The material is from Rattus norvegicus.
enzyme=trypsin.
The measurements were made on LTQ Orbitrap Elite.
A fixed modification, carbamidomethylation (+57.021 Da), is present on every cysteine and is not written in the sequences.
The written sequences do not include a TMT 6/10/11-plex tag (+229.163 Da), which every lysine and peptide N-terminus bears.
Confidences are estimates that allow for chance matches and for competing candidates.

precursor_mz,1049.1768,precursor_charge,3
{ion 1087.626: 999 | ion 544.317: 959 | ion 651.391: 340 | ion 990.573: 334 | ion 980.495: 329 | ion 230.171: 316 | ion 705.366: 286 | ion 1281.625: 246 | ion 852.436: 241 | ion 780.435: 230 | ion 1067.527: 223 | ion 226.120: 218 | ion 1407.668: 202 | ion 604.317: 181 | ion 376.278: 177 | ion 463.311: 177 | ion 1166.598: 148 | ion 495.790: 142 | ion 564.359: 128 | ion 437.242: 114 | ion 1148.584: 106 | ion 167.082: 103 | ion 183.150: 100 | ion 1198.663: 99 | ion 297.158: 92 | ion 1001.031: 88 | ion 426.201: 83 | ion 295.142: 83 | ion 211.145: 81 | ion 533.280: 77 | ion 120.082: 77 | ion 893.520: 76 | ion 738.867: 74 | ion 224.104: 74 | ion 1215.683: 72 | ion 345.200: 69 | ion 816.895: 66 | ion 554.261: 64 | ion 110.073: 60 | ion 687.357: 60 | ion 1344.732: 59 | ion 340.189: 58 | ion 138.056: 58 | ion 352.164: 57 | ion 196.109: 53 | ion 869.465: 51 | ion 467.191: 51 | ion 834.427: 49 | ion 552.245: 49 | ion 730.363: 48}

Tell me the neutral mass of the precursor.
First m/z − 1.00728, then × 3: 3144.509 Da.

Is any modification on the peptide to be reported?
Yes, it bears phosphorylation on S12.

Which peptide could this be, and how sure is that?
  DTSATFQSVDGS[Phospho]PQAEQPPLESTSK: 99%

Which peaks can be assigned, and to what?
120.082  imm. F
183.150  int PL-CO
211.145  int PL
226.120  int PQ
230.171  intact tag
297.158  int PQA
340.189  int PLE
345.200  b1
376.278  y1
426.201  int PQAE
437.242  int PPLE
463.311  y2
495.790  y7^2
533.280  b3
544.317  y8^2
554.261  int PQAEQ
564.359  y3
604.317  b4
651.391  y4
687.357  b5-H2O
705.366  b5
780.435  y5
834.427  b6-H2O
852.436  b6
893.520  y6
980.495  b7
990.573  y7
1067.527  b8
1087.626  y8
1148.584  b9-H2O
1166.598  b9
1198.663  y9-NH3
1215.683  y9
1281.625  b10
1344.732  y10
1407.668  b12-H3PO4

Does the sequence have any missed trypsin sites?
Count: 0.

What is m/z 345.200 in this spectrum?
That peak, m/z 345.200, is b1: the first residue (D), charge 1+.

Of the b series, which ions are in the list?
b1, b3, b4, b5, b6, b7, b8, b9 and b10.